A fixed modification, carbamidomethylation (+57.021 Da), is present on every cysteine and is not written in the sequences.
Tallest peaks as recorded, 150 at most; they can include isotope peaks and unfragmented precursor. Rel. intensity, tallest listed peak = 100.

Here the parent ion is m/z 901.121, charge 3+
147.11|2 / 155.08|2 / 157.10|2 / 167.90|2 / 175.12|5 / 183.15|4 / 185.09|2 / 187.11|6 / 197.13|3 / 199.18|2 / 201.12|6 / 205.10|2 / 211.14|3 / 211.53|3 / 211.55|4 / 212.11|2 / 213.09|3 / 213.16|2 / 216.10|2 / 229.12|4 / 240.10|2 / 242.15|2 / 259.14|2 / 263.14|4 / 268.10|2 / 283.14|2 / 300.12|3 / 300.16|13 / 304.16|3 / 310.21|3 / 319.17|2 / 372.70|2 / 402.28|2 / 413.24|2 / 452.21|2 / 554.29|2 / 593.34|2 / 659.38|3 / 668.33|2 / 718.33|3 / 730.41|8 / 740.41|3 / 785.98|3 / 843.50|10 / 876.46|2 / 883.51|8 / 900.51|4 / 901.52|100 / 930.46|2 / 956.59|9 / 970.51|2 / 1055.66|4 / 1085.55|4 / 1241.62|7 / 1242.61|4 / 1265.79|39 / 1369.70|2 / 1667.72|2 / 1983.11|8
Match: VPDSCCPWEPAHPLVLLANLLSGR
Match confidence: fairly confident, 90%
Modifications: only the fixed ones; Molecular formula: C120H189N33O34S2; Share of listed intensity explained: 30%; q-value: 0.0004; Observed mass: 2700.341 Da; Order not fixed by the main ion series: V1-P2, D3-C6, P7-E9, P10-H12, P13-L14, N19-L21, S22-G23
Peaks accounted for:
* 175.12 = y1+
* 197.13 = b2+
* 300.12 = internal PDS
* 310.21 = internal PLV
* 319.17 = y3+
* 659.38 = y6+
* 718.33 = internal PWEPAH
* 730.41 = y7+
* 785.98 = y15++
* 843.50 = y8+
* 956.59 = y9+
* 1055.66 = y10+
* 1265.79 = y12+
* 1983.11 = y18+

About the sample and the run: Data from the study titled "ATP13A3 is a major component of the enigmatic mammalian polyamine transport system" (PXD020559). Source species: Cricetulus griseus. Sample conditions: strain: CHO cells; material: cells; extract: membrane fraction. Digestion of the proteins employed trypsin. Source instrument: Q Exactive HF. Fragment peaks have been charge-reduced to 1+ wherever their charge could be determined.